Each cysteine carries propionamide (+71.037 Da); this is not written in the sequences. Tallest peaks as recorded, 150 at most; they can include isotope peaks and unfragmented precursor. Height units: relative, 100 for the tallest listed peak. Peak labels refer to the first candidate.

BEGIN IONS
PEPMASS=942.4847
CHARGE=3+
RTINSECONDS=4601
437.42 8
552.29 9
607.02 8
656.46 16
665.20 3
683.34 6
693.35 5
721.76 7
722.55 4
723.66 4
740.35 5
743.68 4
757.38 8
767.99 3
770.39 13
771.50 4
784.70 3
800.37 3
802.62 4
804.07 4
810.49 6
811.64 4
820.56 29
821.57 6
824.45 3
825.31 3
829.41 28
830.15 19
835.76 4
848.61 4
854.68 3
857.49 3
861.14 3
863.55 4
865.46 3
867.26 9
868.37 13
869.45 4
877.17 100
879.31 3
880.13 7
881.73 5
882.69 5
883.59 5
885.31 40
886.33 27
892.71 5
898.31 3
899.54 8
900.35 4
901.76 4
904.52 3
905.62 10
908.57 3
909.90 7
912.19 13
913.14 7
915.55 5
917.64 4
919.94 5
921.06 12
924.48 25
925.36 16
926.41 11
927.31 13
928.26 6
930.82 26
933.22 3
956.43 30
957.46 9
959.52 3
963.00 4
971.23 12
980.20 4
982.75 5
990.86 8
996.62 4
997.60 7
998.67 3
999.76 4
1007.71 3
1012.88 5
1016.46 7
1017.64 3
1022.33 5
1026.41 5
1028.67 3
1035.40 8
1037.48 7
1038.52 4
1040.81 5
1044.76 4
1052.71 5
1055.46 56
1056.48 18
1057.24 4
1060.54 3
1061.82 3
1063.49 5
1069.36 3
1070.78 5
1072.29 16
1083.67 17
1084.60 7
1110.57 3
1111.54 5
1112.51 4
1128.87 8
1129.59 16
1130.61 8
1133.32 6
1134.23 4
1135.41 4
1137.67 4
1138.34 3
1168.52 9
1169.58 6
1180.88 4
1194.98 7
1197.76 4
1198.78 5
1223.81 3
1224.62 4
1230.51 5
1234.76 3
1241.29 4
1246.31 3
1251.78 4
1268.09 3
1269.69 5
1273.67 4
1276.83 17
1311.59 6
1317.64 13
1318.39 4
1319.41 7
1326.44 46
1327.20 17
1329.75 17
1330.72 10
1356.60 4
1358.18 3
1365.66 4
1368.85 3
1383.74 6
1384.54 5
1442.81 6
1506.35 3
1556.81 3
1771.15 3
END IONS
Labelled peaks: y3 +YVR at 437.42, y4 +D at 552.29, y5 +M at 683.34, y6 +S at 770.39, y7 +D at 885.31, y8 +A at 956.43, y9 +V at 1055.46, y10 +I at 1168.52, y11 +T at 1269.69, y12 +N at 1383.74, y16^2+ at 905.62, b8 at 757.38, b11 +STA at 1016.46, b12 +I at 1129.59, b14 +TV at 1329.75, b15 +I at 1442.81, b16 +N at 1556.81, b17^2+ +T at 829.41, b20^2+ +IVA at 971.23, b22^2+ +DS at 1072.29, b25^2+ +MDY at 1276.83, b26^2+ +V at 1326.44, y7-NH3 at 868.37, y9-H2O at 1037.48, y12-H2O at 1365.66, b12-H2O at 1111.54, b14-H2O^2+ at 656.46, b17-H2O^2+ at 820.56, b18-H2O^2+ at 877.17, b26-H2O^2+ or b26-NH3^2+ at 1317.64, y6 iso1 at 771.50, y7-NH3 iso1 at 869.45, y7 iso1 at 886.33, y8 iso1 at 957.46, b11 iso1 at 1017.64, y9 iso1 at 1056.48, b12-H2O iso1 at 1112.51, b12 iso1 at 1130.61, y10 iso1 at 1169.58, b14 iso1 at 1330.72
Proposed sequence: AVGSSQNISTAITVINTIVADSMDYVR
Estimated confidence: secure
Other contenders: nothing close
Mods: none
Monoisotopic mass: 2824.4277 Da
Mass error: +1.6 ppm
Share of listed intensity explained: 51%
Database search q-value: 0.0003

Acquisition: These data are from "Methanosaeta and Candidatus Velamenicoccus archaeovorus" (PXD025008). Recorded for this sample: run type: fraction series; organism: Methanosaeta and Candidatus Velamenicoccus archaeovorus (enrichment culture); material: cells; medium: methanogenic medium with limonene as carbon source; fraction: gel slice 02. Enzymatic digestion was performed using trypsin. Spectra were acquired by CID fragmentation; the instrument was LTQ Orbitrap Velos. Expect fragment mass errors of up to 0.5 m/z.